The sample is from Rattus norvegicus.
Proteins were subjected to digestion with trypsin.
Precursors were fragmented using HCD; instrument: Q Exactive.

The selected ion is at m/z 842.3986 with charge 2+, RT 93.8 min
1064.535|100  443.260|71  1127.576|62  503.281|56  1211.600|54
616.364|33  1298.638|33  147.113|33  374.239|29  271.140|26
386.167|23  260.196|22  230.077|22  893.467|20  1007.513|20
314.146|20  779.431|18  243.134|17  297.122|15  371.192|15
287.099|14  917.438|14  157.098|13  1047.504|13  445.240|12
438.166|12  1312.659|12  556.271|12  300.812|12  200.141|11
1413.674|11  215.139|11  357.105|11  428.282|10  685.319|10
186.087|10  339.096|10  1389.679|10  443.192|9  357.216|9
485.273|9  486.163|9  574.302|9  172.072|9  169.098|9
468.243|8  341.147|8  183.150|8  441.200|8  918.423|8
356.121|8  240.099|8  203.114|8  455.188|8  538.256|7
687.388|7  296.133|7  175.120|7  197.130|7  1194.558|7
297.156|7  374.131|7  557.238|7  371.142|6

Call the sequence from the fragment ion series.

Precursor at m/z 842.3986 and 2+, hence neutral mass 1682.783 Da.

The y series is read from the C-terminus and starts from water plus a proton (19.018):
y1 147.113: +128.095 = K
y2 260.196: +113.083 = L/I
y3 374.239: +114.043 = N
y4 503.281: +129.042 = E
y5 616.364: +113.083 = L/I
y6 779.431: +163.067 = Y
y7 893.467: +114.036 = N
y8 1007.513: +114.046 = N
y9 1064.535: +57.022 = G
y10 1211.600: +147.065 = F
y11 1298.638: +87.038 = S
y12 1413.674: +115.036 = D
The gap from the last y ion to the whole peptide (MH+) is 270.12, which corresponds to unidentified residues

Reading from the N-terminal end, the b series starts at a proton (1.007):
b 157.098: +156.091 = a gap that could be R, or G + V
b 271.140: +114.042 = N
b 386.167: +115.027 = D

These singly charged ions give only part of the sequence: (156.091 Da)NDSFGNNYLENLK. L = Leu or Ile.

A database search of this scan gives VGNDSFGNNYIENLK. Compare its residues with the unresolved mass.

156.091 = VG (calculated 156.090)
The peptide's calculated mass is 1682.790 Da.

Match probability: 90%
Fragment annotation: 1064.54: y9, 503.28: y4, 1211.60: y10, 616.36: y5, 1298.64: y11, 147.11: y1, 374.24: y3, 271.14: b3, 386.17: b4, 260.20: y2, 230.08: int. ND, 893.47: y7, 1007.51: y8, 779.43: y6, 287.10: int. GND, 157.10: b2, 1047.50: y9-NH3, 1413.67: y12, 357.22: y3-NH3, 485.27: y4-H2O, 172.07: int. GN, 455.19: b5-H2O, 374.13: int. GNDS
Likely co-fragmented peptide: LEQGQPIDDLMPAQK (2+), giving 243.13: b2, 371.19: b3, 443.26: y4, 556.27: b5, 574.30: y5, 687.39: y6, 917.44: y8, 1127.58: y10, 1312.66: y12